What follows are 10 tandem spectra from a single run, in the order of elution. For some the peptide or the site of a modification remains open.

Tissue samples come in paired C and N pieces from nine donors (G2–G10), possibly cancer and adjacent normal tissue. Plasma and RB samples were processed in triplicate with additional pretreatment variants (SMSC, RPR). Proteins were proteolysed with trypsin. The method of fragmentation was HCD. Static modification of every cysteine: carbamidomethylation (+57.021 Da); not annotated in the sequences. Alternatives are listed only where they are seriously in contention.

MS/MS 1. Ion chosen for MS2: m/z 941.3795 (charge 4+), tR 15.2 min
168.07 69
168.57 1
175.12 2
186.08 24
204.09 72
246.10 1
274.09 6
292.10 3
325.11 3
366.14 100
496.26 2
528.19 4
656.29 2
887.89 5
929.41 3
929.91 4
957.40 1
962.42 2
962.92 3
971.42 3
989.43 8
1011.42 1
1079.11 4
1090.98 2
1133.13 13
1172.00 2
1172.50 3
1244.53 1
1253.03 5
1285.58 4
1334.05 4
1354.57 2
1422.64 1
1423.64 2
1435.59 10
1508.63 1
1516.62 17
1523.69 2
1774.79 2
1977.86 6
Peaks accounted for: y1 +R (175.12); y4 +PSH (496.26); y5 +C (656.29); y11 (1285.58); y12 +H (1422.64); y13 +T (1523.69); b3-NH3++ (168.57); oxonium HexNAc-2H2O (168.07); oxonium HexNAc-H2O (186.08); oxonium HexNAc (204.09); oxonium HexHexNAc (366.14); oxonium Hex2HexNAc (528.19); Y0++ (887.89); Y1++ (989.43); Y2++ (1090.98); Y3++ (1172.00); Y4++ (1253.03); Y5++ (1334.05); Y0 (1774.79); Y1 (1977.86); Y3++ M+1 (1172.50); y12 M+1 (1423.64)
Plausible peptides: {"NHTHGACLVECPSHR, glycosylated (about 1988 Da of glycan, composition uncertain)": 0.90}

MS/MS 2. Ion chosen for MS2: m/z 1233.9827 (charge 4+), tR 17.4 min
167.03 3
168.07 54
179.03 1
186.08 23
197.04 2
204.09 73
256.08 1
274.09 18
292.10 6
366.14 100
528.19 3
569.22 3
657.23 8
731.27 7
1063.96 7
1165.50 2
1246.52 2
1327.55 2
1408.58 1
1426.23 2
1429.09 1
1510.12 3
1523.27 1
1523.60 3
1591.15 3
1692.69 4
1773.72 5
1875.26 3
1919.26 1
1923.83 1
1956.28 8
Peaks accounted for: nothing assigned
Plausible peptides: not identified

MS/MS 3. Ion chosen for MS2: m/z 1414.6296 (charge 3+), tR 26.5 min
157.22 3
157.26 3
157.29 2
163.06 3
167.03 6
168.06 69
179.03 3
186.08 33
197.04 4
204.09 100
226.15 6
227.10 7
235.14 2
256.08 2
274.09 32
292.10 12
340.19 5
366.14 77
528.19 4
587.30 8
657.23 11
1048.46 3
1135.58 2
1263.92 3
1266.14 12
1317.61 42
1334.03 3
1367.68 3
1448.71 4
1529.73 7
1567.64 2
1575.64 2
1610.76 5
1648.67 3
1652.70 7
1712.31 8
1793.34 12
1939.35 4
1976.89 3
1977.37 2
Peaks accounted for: nothing assigned
Plausible peptides: none found

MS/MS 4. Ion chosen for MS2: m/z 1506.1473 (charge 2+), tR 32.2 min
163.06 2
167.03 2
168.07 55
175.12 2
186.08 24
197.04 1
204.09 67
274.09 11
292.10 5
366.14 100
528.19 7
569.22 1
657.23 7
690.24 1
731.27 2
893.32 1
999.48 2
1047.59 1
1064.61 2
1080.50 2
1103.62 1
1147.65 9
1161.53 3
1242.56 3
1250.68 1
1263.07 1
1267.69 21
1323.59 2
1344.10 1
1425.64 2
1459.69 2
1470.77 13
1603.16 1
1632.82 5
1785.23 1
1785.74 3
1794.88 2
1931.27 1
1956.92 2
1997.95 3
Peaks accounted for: nothing assigned
Plausible peptides: none found

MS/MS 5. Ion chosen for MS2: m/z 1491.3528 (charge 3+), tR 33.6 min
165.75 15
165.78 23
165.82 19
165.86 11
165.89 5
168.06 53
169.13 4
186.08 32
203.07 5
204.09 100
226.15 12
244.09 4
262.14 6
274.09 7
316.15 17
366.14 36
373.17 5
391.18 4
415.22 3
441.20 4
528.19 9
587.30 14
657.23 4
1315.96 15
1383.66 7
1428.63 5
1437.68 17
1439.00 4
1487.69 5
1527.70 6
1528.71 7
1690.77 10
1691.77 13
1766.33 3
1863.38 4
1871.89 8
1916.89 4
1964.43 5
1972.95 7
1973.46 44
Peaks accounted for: nothing assigned
Plausible peptides: unknown

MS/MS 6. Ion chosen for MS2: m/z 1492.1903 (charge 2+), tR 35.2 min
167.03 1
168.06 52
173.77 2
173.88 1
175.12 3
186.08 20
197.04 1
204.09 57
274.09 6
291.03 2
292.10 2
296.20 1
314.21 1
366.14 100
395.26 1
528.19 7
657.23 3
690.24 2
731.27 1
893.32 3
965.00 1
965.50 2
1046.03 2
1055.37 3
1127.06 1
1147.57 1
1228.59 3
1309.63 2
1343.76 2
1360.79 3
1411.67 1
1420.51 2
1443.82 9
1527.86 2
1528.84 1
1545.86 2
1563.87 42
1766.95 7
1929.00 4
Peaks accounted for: nothing assigned
Plausible peptides: no peptide assigned

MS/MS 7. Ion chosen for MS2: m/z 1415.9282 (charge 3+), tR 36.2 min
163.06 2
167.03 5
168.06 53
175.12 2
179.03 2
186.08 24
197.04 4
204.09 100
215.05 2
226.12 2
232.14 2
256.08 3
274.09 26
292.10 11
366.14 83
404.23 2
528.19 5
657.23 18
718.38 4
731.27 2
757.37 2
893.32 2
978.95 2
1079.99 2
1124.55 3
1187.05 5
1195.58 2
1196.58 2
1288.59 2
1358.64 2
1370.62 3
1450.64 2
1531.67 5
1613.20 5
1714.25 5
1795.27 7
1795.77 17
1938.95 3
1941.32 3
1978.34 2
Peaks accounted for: y1 +R (175.12); y2 +G (232.14); y4 +AT (404.23); y7 +SNL (718.38); y10 +CFV (1124.55); y11 +A (1195.58); y12 +Y (1358.64); oxonium HexNAc-2H2O (168.06); oxonium HexNAc-H2O (186.08); oxonium HexNAc (204.09); oxonium NeuAc-H2O (274.09); oxonium NeuAc (292.10); oxonium HexHexNAc (366.14); oxonium Hex2HexNAc (528.19); oxonium HexHexNAcNeuAc (657.23); Y1++ (1187.05); Y2++ (1288.59); Y4++ (1450.64); Y5++ (1531.67); y11 M+1 (1196.58)
Plausible peptides: {"ITPNNN[Glycan:HexNAc4Hex6NeuAc1]GTYACFVSNLATGR": 0.90}
Error: +1.3 ppm

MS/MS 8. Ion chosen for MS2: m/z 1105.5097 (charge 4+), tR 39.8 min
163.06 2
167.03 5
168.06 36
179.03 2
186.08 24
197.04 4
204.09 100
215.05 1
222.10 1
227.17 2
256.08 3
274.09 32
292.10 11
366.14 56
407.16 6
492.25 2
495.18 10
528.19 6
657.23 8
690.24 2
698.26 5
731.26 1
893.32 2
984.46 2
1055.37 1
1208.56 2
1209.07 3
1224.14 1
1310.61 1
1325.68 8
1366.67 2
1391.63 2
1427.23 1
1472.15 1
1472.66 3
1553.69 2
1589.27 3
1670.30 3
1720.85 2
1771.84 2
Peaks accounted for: nothing assigned
Plausible peptides: no reliable match

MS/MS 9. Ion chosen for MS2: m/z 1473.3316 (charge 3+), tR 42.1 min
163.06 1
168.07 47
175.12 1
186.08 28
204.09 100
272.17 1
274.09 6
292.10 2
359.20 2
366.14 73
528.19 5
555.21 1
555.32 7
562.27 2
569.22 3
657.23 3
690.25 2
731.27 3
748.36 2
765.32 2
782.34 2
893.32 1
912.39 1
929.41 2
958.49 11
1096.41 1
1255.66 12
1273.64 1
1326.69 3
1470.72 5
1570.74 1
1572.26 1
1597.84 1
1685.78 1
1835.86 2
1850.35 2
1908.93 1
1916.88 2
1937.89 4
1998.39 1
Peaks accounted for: y1 +R (175.12); y5 (562.27); y6 +W (748.36); y8 +PI (958.49); y11 +PSI (1255.66); y12 +A (1326.69); y15 +GTL (1597.84); b5 (555.21); b7 +QV (782.34); b8 +F (929.41); b7-NH3 (765.32); b8-NH3 (912.39); oxonium HexNAc-2H2O (168.07); oxonium HexNAc-H2O (186.08); oxonium HexNAc (204.09); oxonium NeuAc-H2O (274.09); oxonium NeuAc (292.10); oxonium HexHexNAc (366.14); oxonium Hex2HexNAc (528.19); oxonium HexHexNAcNeuAc (657.23); Y1++ (1470.72); Y2++ (1572.26)
Plausible peptides: {"NPNNDQVFPNGTLAPSIPIWGGSWR with an N-glycan of about 1679 Da, composition not settled, taking the precursor as the M+2 isotope peak": 0.90}

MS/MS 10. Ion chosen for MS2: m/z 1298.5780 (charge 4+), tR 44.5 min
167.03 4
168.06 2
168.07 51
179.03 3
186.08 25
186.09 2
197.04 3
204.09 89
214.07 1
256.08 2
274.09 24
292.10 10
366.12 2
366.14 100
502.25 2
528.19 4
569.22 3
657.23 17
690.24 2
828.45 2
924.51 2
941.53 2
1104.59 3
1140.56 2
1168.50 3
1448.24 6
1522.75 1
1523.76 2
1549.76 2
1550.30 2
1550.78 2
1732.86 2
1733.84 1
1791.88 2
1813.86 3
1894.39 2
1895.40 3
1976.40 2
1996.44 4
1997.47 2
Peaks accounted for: nothing assigned
Plausible peptides: none found